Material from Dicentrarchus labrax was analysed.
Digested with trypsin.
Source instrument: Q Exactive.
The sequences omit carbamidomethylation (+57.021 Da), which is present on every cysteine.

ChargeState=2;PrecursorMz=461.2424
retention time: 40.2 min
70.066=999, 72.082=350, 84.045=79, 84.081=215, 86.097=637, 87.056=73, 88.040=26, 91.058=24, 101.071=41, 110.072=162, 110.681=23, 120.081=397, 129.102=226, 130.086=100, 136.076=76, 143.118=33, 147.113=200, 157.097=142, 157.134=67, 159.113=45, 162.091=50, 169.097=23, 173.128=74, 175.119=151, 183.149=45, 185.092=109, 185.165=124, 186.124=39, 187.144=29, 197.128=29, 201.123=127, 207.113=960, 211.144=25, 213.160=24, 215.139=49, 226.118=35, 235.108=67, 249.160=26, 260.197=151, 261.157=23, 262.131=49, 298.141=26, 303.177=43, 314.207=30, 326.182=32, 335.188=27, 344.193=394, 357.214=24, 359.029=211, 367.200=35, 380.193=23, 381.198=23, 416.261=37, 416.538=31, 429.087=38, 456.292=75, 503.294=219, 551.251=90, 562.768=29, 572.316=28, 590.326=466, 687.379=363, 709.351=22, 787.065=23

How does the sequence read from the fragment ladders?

The precursor is at m/z 461.2424, its charge is 2+, and its neutral mass is 920.470 Da.

For the y series, read from the C-terminus and start from water plus a proton (19.018):
y1 175.119: +156.101 = R
y2 303.177: +128.058 = Q
y3 416.261: +113.084 = L/I
y4 503.294: +87.033 = S
y5 590.326: +87.032 = S
y6 687.379: +97.053 = P
From the last y ion to the intact peptide (MH+): 234.10 = possibly A + Y, or F + S, or H + P

Result: <234.10>PSSLQR, incomplete where a mass is shown. Each L may be isoleucine.

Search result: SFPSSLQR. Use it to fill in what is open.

234.10 = SF (calculated 234.100)
The peptide's calculated mass is 920.472 Da.

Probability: 0.99
Fragment assignments:
y(1) +R	175.119
y(2) +Q	303.177
y(3) +L	416.261
y(4) +S	503.294
y(5) +S	590.326
y(6) +P	687.379
y(6)(2+)	344.193
b(2) +SF	235.108
y(5)-H2O	572.316
y(6)-H2O(2+)	335.188
a(2)	207.113
PS-CO internal	157.097
SL-CO internal	173.128
PS internal	185.092
SL internal	201.123
imm. P	70.066
imm. Q-NH3	84.045
imm. L/I	86.097
imm. Q	101.071
imm. F	120.081